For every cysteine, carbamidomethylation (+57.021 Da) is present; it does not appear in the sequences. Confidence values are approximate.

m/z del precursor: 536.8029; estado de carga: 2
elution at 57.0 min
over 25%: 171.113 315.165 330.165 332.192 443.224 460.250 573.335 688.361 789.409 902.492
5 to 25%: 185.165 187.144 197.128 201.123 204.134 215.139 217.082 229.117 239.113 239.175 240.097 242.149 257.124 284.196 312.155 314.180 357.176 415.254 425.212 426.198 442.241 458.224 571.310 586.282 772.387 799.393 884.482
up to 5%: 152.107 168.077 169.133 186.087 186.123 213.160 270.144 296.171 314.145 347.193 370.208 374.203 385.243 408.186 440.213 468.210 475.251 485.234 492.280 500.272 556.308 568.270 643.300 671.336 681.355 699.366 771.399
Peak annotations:
171.113 → b2
185.165 → internal VL-CO
186.087 → internal QG
186.123 → y2-H2O
187.144 → internal LT-CO
197.128 → internal LT-H2O
201.123 → internal DI-CO
204.134 → y2
213.160 → internal VL
215.139 → internal LT
217.082 → internal TD
229.117 → internal DI
242.149 → internal IQ
257.124 → internal QQ
284.196 → b3
312.155 → internal LTD-H2O
314.145 → internal QQG
314.180 → y3-H2O
315.165 → y3-NH3
330.165 → internal LTD
332.192 → y3
357.176 → internal DIQ
370.208 → internal IQQ
385.243 → b4
442.241 → y4-H2O
443.224 → y4-NH3
458.224 → internal TDIQ
460.250 → y4
485.234 → internal DIQQ
492.280 → y9-H2O(2+)
500.272 → b5
556.308 → y5-NH3
573.335 → y5
671.336 → y6-NH3
688.361 → y6
771.399 → y7-H2O
772.387 → y7-NH3
789.409 → y7
884.482 → y8-H2O
902.492 → y8
Interpretation: AVLTDIQQGK, probability 99%
Formula: C46H81N13O16 | Calculated mass: 1071.5924 Da | Precursor mass error: -1.1 ppm | Share of listed intensity explained: 89% | Bond coverage: 7 of 9 | Protein match: Ketol-acid reductoisomerase (NADP(+)) (ilvC, Q5LTP7) | Protein positions: 278-287 | Species: Ruegeria pomeroyi | Neutral mass: 1071.591 Da

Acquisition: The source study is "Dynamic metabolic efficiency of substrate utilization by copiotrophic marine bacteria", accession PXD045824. The study's record names Alteromonas macleodii and Ruegeria pomeroyi DSS-3. Two copiotrophic marine bacteria, Ruegeria pomeroyi DSS-3 and Alteromonas macleodii MIT1002, were grown in batch culture on glucose, acetate, or both at equal carbon equivalents. Growth, uptake, respiration and gene and protein expression were followed through the growth cycle to understand determinants of bacterial growth and carbon use efficiency. Proteomes of biological triplicates were measured by label-free LC-MS/MS. For digestion, trypsin was used. Tandem mass spectra were obtained on Orbitrap Fusion.